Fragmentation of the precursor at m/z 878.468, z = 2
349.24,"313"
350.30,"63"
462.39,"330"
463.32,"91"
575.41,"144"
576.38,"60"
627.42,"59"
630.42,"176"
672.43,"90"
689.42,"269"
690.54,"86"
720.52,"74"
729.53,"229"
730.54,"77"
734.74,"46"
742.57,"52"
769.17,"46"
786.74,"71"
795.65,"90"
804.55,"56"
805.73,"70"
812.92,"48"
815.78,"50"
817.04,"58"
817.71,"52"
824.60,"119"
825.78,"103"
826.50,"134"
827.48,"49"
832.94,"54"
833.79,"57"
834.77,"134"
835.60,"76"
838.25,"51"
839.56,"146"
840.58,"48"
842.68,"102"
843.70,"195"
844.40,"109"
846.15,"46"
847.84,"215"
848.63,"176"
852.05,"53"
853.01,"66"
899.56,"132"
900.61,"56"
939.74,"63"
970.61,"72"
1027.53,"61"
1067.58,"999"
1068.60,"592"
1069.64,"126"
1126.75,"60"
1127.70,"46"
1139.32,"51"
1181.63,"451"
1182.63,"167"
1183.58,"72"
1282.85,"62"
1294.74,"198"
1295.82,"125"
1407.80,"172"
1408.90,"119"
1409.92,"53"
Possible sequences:
#1 [Carbamidomethyl]-YQILNPAGIVGVDDPK (0.65)
Precursor neutral mass: 1754.921 Da
Annotation: b2 = 349.24, b2 13C = 350.30, b3 = 462.39, b3 13C = 463.32, b4 = 575.41, b4 13C = 576.38, y6 = 630.42, b5-NH3 = 672.43, b5 = 689.42, b5 13C = 690.54, y7 = 729.53, y7 13C = 730.54, y8-H2O = 824.60, b7-H2O = 839.56, y8 = 842.68, y9 = 899.56, y9 13C = 900.61, y10 = 970.61, b9 = 1027.53, y11 = 1067.58, y11 13C = 1068.60, b10 = 1126.75, b10 13C = 1127.70, y12 = 1181.63, y12 13C = 1182.63, b12 = 1282.85, y13 = 1294.74, y13 13C = 1295.82, y14 = 1407.80, y14 13C = 1408.90

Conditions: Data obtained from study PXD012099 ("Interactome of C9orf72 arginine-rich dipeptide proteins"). The sample was taken from Drosophila melanogaster. Experimental condition: material: brain (adult neurons); genotype: elavGS-driven polyPR (90-100 repeats) with GSTAP tag; treatment: bait: polyPR; extract: tandem affinity purification (GSTAP). The peptides result from digestion with trypsin. Acquisition: CID on LTQ Orbitrap Velos. Fragments were measured at unit resolution, so match them within 0.5 m/z.